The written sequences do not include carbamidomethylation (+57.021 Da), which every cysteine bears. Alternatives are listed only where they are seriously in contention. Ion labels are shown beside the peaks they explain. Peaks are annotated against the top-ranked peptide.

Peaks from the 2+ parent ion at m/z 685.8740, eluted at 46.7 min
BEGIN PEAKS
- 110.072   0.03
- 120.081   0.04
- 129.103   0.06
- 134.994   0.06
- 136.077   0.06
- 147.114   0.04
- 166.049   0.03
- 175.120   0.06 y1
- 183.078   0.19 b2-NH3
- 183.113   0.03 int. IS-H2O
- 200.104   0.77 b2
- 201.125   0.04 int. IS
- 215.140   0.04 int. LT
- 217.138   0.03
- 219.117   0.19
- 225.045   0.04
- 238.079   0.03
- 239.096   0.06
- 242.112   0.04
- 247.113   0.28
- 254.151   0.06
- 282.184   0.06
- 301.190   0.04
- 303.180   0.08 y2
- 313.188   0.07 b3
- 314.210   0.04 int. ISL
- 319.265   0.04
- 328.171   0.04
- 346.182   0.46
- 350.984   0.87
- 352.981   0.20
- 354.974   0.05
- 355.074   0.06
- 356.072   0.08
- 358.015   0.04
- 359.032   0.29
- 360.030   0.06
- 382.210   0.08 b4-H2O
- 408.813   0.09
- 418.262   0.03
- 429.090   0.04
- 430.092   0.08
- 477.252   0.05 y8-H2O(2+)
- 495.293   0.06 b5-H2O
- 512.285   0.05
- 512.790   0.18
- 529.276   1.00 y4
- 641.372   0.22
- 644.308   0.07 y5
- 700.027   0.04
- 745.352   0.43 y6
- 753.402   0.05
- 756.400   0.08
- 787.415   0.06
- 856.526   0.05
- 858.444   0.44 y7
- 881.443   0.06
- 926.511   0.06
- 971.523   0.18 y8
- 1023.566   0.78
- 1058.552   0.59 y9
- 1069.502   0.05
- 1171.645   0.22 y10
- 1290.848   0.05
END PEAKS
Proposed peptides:
1. AQISLLTDPEQR [almost certain]
PTMs: none
Formula: C58H99N17O21
Calculated mass: 1369.7201 Da
Precursor error: +9.7 ppm
Matched intensity: 46%
Backbone bonds with an ion: 9 of 11
From protein: Uncharacterized protein C16orf46 (C16orf46, Q6P387)
Protein positions: 286-297
Organism: Homo sapiens
Measured neutral mass: 1369.733 Da
Residues whose order the peaks leave open: A1-Q2, P9-E10

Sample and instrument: Species of origin: Homo sapiens. Precursor fragmentation: HCD.